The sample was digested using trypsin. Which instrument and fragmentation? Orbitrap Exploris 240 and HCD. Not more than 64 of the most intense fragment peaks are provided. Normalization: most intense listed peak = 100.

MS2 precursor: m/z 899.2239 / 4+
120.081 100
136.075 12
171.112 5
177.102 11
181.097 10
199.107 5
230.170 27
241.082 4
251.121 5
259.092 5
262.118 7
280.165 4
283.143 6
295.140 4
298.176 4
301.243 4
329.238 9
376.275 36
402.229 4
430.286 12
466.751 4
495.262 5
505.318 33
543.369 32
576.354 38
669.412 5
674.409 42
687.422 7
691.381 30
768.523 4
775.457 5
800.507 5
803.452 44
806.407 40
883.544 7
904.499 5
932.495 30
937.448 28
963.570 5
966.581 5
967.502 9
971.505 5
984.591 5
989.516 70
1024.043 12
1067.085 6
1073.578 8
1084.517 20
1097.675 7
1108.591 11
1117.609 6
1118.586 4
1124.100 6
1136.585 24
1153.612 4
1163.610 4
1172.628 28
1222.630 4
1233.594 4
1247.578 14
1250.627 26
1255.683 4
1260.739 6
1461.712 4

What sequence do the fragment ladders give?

Taking the precursor at m/z 899.2239 with its charge of 4+, we get a neutral mass of 3592.866 Da.

y series | from C-terminus | start H2O + H+ (19.018):
y1 376.275: +357.257 = K(+229.16)
y2 505.318: +129.043 = E
y3 576.354: +71.036 = A
y4 691.381: +115.027 = D
y5 806.407: +115.026 = D
y6 937.448: +131.041 = M
y7 1084.517: +147.069 = F
y8 1247.578: +163.061 = Y
y10 1461.712: +214.134 = a gap that may be L/I + T (this step gives no order)
MH+ - last y ion: 2132.16 = a stretch that the mass alone does not identify

b ions, from the N-terminus, starting at a proton (1.007):
b1 329.238: +328.231 = V with the terminal +229.16
b2 430.286: +101.048 = T
b3 543.369: +113.083 = L/I
b4 674.409: +131.040 = M
b5 803.452: +129.043 = E
b6 932.495: +129.043 = E
b7 989.516: +57.021 = G
b8 1136.585: +147.069 = F
b9 1250.627: +114.042 = N

The complement of y 1461.712 lies 882.54 from b 1250.627: a stretch that the mass alone does not identify

Together the steps give [+229.1629]-VTLMEEGFN{882.54}{214.134}YFMDDAEK[+229.1629], with each open stretch written as its mass. L is written for L/I.

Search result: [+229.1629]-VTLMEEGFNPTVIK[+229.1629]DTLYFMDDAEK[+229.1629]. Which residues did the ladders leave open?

882.54 = PTVIK[+229.1629]D (calculated 882.538)
214.134 = TL (calculated 214.132)
The whole peptide comes to 3592.865 Da, against 3592.866 measured.

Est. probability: 99%
Annotation: 120.081 (Imm-F), 136.075 (Imm-Y), 171.112 (internal PT-CO), 181.097 (internal PT-H2O), 199.107 (internal PT), 230.170 (tag ion), 241.082 (internal EE-H2O), 259.092 (internal EE), 262.118 (internal FN), 280.165 (y3-NH3²⁺), 298.176 (internal PTV), 301.243 (a1), 329.238 (b1), 376.275 (y1), 430.286 (b2), 505.318 (y2), 543.369 (b3), 576.354 (y3), 674.409 (b4), 687.422 (internal IK[+229.1629]DT), 691.381 (y4), 775.457 (a5), 803.452 (b5), 806.407 (y5), 883.544 (internal PTVIK[+229.1629]D), 904.499 (a6), 932.495 (b6), 937.448 (y6), 967.502 (y12²⁺), 971.505 (b7-H2O), 989.516 (b7), 1024.043 (y13²⁺), 1067.085 (b15²⁺), 1073.578 (y14²⁺), 1084.517 (y7), 1108.591 (a8), 1117.609 (b16²⁺), 1124.100 (y15²⁺), 1136.585 (b8), 1172.628 (y16²⁺), 1222.630 (a9), 1233.594 (b9-NH3), 1247.578 (y8), 1250.627 (b9), 1255.683 (b18²⁺), 1461.712 (y10)